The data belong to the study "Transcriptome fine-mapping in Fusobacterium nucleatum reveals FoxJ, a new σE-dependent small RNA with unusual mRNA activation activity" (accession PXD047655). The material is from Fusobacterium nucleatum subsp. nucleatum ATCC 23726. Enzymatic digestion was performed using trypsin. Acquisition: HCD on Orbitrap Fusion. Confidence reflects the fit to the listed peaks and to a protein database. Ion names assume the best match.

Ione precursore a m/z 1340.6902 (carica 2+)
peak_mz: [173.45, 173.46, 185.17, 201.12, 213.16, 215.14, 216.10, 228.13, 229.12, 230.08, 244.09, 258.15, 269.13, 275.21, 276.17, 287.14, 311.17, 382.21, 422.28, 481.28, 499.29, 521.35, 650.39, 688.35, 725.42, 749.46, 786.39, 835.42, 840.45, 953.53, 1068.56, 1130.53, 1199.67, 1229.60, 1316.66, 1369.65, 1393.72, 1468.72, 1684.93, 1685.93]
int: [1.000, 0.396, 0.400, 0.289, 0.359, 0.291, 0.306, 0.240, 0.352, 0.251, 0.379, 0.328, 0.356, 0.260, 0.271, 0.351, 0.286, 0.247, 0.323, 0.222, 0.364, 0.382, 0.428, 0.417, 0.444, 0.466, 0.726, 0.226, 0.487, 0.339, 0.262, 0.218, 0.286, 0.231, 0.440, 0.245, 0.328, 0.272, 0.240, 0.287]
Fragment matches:
- a2, 185.17
- b2, 213.16
- internal ANT-H2O, 269.13
- y2, 275.21
- internal ANT, 287.14
- y3, 422.28
- b5-H2O, 481.28
- b5, 499.29
- y4, 521.35
- y5, 650.39
- y12-H2O^2, 688.35
- y6, 749.46
- y12, 1393.72
ID: LVANTLMNDTTLTEDEAVVEVFKK (prob. 90%)
Mods: none
Chemical formula: C117H194N28O41S
Monoisotopic mass: 2679.3677 Da
Precursor error: -0.7 ppm
Explained intensity: 33%
Backbone bonds with an ion: 8 of 23
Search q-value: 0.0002
Observed mass: 2679.366 Da
Stretches of unproven order: L1-V2, A3-T5, L6-L12, T13-V18